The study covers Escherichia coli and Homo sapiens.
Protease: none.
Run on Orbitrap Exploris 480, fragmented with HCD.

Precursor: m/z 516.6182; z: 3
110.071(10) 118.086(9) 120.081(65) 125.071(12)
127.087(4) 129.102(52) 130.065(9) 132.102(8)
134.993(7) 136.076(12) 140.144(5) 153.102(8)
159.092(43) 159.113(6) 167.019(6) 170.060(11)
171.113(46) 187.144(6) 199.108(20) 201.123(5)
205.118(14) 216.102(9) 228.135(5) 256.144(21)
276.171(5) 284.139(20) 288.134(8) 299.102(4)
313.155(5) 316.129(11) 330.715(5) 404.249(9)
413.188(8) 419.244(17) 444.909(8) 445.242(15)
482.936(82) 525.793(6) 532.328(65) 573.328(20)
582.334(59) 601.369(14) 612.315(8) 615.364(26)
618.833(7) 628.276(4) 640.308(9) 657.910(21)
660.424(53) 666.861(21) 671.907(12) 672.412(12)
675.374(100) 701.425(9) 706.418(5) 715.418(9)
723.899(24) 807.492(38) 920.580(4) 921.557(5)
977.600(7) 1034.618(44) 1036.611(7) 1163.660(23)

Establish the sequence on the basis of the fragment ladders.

For precursor m/z 516.6182 and charge 3+: neutral mass 1546.833 Da.

Stepping through the y ions from the C-terminus, beginning from water plus a proton (19.018):
y1 132.102: +113.084 = L/I
y3 419.244: +287.142 = possibly M + R, or T + W
y4 532.328: +113.084 = L/I
y5 660.424: +128.096 = K
y6 807.492: +147.068 = F
y7 920.580: +113.088 = L/I
y8 977.600: +57.020 = G
y9 1034.618: +57.018 = G
y10 1163.660: +129.042 = E
Last y ion to whole peptide (MH+): 384.18 = residues left unassigned

b series, N-terminal end first, starting from the mass of a proton (1.007):
b2 199.108: +198.101 = possibly P + T
b 628.276: +429.168 = residues left unassigned

b 199.108 plus y 1163.660 differs from the neutral mass plus two protons by 186.08 = W

Combined: <gap 198.101>WEGGLFKL<gap 287.142>L. These steps give only the mass of each gap. Each L may be isoleucine.

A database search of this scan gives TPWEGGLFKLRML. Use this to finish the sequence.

Gap 198.101 -> TP (198.100)
Gap 287.142 -> RM (287.142)
Calculated mass 1546.833 Da; observed 1546.833 Da.

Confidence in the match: almost certain, 99%
Peaks accounted for: y(11)++ (675.374) | y(12)+++ (482.936) | F immonium (120.081) | y(4) (532.328) | y(10)++ (582.334) | y(5) (660.424) | a(2) (171.113) | y(9) (1034.618) | W immonium (159.092) | y(6) (807.492) | y(12)++ (723.899) | y(10) (1163.660) | internal PW-CO (256.144) | y(11)-NH3++ (666.861) | internal PW (284.139) | y(10)-H2O++ (573.328) | b(2) (199.108) | y(3) (419.244) | internal WE (316.129) | internal PWEGGL (640.308) | y(6)++ (404.249) | y(1) (132.102) | internal WE-CO (288.134) | y(8) (977.600) | y(5)++ (330.715) | internal FK (276.171) | internal GGL (228.135) | y(7) (920.580) | b(6) (628.276)